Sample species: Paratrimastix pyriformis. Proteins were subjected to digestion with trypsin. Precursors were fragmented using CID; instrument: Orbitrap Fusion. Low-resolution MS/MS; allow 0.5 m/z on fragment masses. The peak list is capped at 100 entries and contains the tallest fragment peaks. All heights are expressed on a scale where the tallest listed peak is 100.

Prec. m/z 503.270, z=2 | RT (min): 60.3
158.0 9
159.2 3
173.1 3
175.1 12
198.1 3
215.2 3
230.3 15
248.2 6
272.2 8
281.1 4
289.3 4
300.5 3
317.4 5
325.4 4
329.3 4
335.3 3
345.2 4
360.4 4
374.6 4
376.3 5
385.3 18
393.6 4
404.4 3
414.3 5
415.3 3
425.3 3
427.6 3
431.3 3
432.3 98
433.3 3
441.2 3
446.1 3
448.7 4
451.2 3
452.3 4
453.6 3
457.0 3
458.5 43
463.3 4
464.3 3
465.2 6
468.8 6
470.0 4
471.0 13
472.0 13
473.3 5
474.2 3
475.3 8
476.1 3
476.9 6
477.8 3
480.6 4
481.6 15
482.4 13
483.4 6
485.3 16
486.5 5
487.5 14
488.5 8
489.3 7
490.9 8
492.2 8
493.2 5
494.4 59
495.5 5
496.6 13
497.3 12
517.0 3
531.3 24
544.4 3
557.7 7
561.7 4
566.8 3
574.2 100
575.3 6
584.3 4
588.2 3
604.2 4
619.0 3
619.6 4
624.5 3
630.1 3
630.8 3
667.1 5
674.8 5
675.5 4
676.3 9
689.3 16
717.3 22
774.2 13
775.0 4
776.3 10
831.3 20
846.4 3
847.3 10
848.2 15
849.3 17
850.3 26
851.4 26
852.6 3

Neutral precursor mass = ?
The calculation (m/z − 1.00728) × 2 returns 1004.525 Da.

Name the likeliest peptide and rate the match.
[+229.1629]-SDVWGGR
Confidence: 95%

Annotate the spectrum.
158.0 y1-NH3
175.1 y1
432.3 b2
433.3 b2 isotope
475.3 y4
494.4 prec-H2O²⁺
531.3 b3
574.2 y5
575.3 y5 isotope
689.3 y6
717.3 b4
831.3 b6

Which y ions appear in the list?
y1, y4, y5 and y6.